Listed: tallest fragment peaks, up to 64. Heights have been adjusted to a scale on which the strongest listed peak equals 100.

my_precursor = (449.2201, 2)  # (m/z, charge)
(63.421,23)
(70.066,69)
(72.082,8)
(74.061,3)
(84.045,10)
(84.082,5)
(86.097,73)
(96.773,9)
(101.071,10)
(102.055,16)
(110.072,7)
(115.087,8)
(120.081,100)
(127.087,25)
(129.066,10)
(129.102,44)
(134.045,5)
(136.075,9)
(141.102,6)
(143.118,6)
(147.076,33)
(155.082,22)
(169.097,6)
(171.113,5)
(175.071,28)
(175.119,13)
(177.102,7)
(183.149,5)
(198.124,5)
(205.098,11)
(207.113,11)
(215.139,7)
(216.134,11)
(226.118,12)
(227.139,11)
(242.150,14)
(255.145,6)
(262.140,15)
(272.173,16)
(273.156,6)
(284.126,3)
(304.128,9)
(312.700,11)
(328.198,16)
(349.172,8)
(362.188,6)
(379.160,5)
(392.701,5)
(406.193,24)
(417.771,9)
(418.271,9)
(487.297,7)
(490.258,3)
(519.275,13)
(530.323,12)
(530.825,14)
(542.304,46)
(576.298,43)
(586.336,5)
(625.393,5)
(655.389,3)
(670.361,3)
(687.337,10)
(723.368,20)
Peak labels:
mz,ion
84.082,K-NH3 immonium
86.097,L/I immonium
120.081,F immonium
134.045,y1
147.076,a2
175.071,b2
255.145,internal GSK-H2O
262.140,y2
273.156,internal GSK
304.128,b3-H2O
349.172,y3
362.188,y7++
379.160,b4
406.193,y4
519.275,y5
576.298,y6
723.368,y7
Peptide call: SSFGLGSKD, 99%
Elemental formula: C38H60N10O15
Monoisotopic mass: 896.4240 Da
Bond coverage: 7 of 8
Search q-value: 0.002
Measured neutral mass: 896.426 Da
Order not fixed by the main ion series: none

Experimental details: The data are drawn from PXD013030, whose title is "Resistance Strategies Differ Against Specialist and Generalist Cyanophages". Digested with trypsin. The instrument in this experiment was Q Exactive; ions were fragmented by HCD.